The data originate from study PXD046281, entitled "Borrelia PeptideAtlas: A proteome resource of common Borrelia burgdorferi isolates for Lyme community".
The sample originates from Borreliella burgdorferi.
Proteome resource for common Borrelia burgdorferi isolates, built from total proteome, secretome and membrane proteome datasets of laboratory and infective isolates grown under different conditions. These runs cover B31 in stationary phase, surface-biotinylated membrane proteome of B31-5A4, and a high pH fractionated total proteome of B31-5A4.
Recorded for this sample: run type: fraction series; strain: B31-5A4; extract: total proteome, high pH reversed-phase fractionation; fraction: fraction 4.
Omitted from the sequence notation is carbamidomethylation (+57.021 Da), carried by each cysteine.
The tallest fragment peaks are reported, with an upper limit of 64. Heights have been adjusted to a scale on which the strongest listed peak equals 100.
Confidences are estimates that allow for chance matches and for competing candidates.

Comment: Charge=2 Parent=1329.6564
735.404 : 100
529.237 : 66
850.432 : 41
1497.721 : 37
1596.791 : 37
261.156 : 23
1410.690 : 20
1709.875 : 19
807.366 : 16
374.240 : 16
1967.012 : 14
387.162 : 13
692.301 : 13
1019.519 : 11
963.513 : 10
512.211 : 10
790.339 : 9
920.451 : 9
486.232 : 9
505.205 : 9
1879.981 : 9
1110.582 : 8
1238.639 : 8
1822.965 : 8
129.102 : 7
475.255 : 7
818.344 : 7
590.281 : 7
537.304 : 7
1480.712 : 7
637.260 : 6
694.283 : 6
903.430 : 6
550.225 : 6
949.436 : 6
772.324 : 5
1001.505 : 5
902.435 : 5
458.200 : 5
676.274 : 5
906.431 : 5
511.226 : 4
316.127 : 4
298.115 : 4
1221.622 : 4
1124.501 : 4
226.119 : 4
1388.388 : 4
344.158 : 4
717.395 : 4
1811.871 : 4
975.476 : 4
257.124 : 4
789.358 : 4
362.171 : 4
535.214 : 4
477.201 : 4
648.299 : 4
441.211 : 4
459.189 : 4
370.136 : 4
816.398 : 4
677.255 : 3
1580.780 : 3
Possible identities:
- [Acetyl]-VGGSN[Deamidated]AYSGLIVSGDQFIDPTYINK | 99%
Chemical formula: C119H180N28O41; Monoisotopic mass: 2657.2861 Da; Precursor error: +4.6 ppm; Share of listed intensity explained: 55%; Observed mass: 2657.298 Da
Assignments:
mz,ion
735.404,y(6)
850.432,y(7)
1497.721,y(13)
1596.791,y(14)
261.156,y(2)
1410.690,y(12)
1709.875,y(15)
374.240,y(3)
1967.012,y(18)
963.513,y(8)
1879.981,y(17)
1110.582,y(9)
1238.639,y(10)
1822.965,y(16)
129.102,y(1)-H2O
475.255,PTYI internal
537.304,y(4)
1221.622,y(10)-NH3
344.158,PTY-H2O internal
717.395,y(6)-H2O
362.171,PTY internal
477.201,DPTY internal